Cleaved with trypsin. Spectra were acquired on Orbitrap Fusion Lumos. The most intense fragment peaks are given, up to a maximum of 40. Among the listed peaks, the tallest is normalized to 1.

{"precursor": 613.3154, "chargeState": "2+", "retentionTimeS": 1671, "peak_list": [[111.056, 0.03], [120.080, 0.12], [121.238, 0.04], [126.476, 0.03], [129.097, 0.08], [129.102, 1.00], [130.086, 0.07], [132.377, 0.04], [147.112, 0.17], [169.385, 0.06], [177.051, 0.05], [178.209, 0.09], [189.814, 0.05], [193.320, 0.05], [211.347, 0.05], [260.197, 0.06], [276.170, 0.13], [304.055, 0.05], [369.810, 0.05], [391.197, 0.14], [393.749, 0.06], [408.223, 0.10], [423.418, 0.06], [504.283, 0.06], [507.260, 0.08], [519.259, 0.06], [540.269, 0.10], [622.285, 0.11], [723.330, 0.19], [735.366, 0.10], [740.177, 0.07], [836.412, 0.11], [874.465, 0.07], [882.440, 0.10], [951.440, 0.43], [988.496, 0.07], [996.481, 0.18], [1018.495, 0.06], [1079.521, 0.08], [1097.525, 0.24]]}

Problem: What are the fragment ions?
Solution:
| m/z | ion |
|---|---|
| 120.080 | imm F |
| 129.102 | y1-H2O |
| 130.086 | y1-NH3 |
| 147.112 | y1 |
| 260.197 | y2 |
| 507.260 | y4 |
| 540.269 | b9++ |
| 622.285 | y5 |
| 735.366 | y6 |
| 882.440 | y7 |
| 996.481 | y8 |
| 1079.521 | b9 |
| 1097.525 | y9 |

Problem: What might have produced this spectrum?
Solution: KTNFIDC[Carbamidomethyl]SLK
How sure: 0.99
Probable second peptide in the scan: FKDLGEENFK/2 at m/z 613.80, with b2 276.170, b3 391.197, y3 408.223, b4 504.283, y6 723.330, y7 836.412, y8 951.440